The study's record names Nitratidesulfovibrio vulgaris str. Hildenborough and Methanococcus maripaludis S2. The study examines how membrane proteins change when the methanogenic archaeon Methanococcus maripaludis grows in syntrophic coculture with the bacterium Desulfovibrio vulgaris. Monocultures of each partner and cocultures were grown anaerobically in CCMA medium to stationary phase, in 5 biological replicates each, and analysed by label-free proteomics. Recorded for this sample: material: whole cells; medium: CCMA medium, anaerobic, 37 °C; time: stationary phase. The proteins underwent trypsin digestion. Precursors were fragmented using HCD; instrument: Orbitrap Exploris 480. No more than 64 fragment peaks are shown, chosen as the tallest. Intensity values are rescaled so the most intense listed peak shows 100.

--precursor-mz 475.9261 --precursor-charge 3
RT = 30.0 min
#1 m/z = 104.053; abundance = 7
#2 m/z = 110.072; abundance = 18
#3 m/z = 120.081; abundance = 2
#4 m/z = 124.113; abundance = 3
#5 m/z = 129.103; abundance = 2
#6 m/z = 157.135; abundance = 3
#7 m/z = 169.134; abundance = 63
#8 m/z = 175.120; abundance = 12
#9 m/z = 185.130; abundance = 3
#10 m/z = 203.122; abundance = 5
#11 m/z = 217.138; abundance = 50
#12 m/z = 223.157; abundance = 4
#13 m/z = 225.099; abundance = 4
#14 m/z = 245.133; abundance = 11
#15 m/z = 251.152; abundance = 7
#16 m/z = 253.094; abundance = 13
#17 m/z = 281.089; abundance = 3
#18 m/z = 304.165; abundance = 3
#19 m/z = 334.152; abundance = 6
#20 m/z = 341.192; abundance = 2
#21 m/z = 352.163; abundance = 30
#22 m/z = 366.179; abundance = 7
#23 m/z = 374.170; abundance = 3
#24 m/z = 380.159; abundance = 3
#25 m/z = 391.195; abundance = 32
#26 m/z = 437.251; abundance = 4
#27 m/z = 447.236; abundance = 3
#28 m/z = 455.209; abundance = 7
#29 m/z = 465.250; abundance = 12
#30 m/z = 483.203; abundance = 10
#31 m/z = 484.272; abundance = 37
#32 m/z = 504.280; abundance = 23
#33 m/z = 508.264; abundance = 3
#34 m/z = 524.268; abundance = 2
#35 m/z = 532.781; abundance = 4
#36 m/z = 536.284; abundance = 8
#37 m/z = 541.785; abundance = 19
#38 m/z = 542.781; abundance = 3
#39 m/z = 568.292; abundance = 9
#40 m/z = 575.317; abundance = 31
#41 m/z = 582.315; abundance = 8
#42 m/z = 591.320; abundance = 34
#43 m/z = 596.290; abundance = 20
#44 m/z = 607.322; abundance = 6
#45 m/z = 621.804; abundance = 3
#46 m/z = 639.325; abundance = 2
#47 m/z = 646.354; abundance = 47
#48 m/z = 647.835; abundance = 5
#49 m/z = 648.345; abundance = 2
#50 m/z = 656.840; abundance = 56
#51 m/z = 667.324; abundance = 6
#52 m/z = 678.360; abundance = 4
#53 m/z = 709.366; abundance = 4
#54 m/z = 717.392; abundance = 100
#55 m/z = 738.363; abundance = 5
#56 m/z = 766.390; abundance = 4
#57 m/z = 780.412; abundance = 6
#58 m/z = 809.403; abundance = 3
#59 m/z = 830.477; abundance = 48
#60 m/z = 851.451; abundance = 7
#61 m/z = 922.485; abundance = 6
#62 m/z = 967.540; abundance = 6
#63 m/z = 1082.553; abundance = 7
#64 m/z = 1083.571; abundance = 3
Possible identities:
1. LMVDHLAAALSER, probability 0.99
Modified residues: none; Molecular formula: C61H104N18O19S; Monoisotopic mass: 1424.7446 Da; Precursor mass error: +8.3 ppm; Explained intensity: 81%; Bonds covered: 12 of 12; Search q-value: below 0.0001; Protein match: Metallo-beta-lactamase family protein (DVU_2014, Q72AI0); Protein's organism: Nitratidesulfovibrio vulgaris; Precursor neutral mass: 1424.756 Da; Stretches of unproven order: none
Assigned peaks:
#1 m/z = 104.053; abundance = 7; ion = Imm-M
#2 m/z = 110.072; abundance = 18; ion = Imm-H
#3 m/z = 120.081; abundance = 2; ion = ?
#4 m/z = 124.113; abundance = 3; ion = ?
#5 m/z = 129.103; abundance = 2; ion = ?
#6 m/z = 157.135; abundance = 3; ion = int LA-CO
#7 m/z = 169.134; abundance = 63; ion = ?
#8 m/z = 175.120; abundance = 12; ion = y1
#9 m/z = 185.130; abundance = 3; ion = int LA
#10 m/z = 203.122; abundance = 5; ion = ?
#11 m/z = 217.138; abundance = 50; ion = a2
#12 m/z = 223.157; abundance = 4; ion = int HL-CO
#13 m/z = 225.099; abundance = 4; ion = int DH-CO
#14 m/z = 245.133; abundance = 11; ion = b2
#15 m/z = 251.152; abundance = 7; ion = int HL
#16 m/z = 253.094; abundance = 13; ion = int DH
#17 m/z = 281.089; abundance = 3; ion = ?
#18 m/z = 304.165; abundance = 3; ion = y2
#19 m/z = 334.152; abundance = 6; ion = ?
#20 m/z = 341.192; abundance = 2; ion = ?
#21 m/z = 352.163; abundance = 30; ion = int VDH
#22 m/z = 366.179; abundance = 7; ion = int DHL
#23 m/z = 374.170; abundance = 3; ion = y3-NH3
#24 m/z = 380.159; abundance = 3; ion = ?
#25 m/z = 391.195; abundance = 32; ion = y3
#26 m/z = 437.251; abundance = 4; ion = ?
#27 m/z = 447.236; abundance = 3; ion = ?
#28 m/z = 455.209; abundance = 7; ion = ?
#29 m/z = 465.250; abundance = 12; ion = int VDHL
#30 m/z = 483.203; abundance = 10; ion = int MVDH
#31 m/z = 484.272; abundance = 37; ion = y9(2+)
#32 m/z = 504.280; abundance = 23; ion = y4
#33 m/z = 508.264; abundance = 3; ion = ?
#34 m/z = 524.268; abundance = 2; ion = ?
#35 m/z = 532.781; abundance = 4; ion = y10-H2O(2+)
#36 m/z = 536.284; abundance = 8; ion = ?
#37 m/z = 541.785; abundance = 19; ion = y10(2+)
#38 m/z = 542.781; abundance = 3; ion = ?
#39 m/z = 568.292; abundance = 9; ion = a5
#40 m/z = 575.317; abundance = 31; ion = y5
#41 m/z = 582.315; abundance = 8; ion = y11-H2O(2+)
#42 m/z = 591.320; abundance = 34; ion = y11(2+)
#43 m/z = 596.290; abundance = 20; ion = b5
#44 m/z = 607.322; abundance = 6; ion = ?
#45 m/z = 621.804; abundance = 3; ion = ?
#46 m/z = 639.325; abundance = 2; ion = ?
#47 m/z = 646.354; abundance = 47; ion = y6
#48 m/z = 647.835; abundance = 5; ion = y12-H2O(2+)
#49 m/z = 648.345; abundance = 2; ion = ?
#50 m/z = 656.840; abundance = 56; ion = y12(2+)
#51 m/z = 667.324; abundance = 6; ion = ?
#52 m/z = 678.360; abundance = 4; ion = ?
#53 m/z = 709.366; abundance = 4; ion = ?
#54 m/z = 717.392; abundance = 100; ion = y7
#55 m/z = 738.363; abundance = 5; ion = ?
#56 m/z = 766.390; abundance = 4; ion = ?
#57 m/z = 780.412; abundance = 6; ion = b7
#58 m/z = 809.403; abundance = 3; ion = ?
#59 m/z = 830.477; abundance = 48; ion = y8
#60 m/z = 851.451; abundance = 7; ion = b8
#61 m/z = 922.485; abundance = 6; ion = b9
#62 m/z = 967.540; abundance = 6; ion = y9
#63 m/z = 1082.553; abundance = 7; ion = y10
#64 m/z = 1083.571; abundance = 3; ion = ?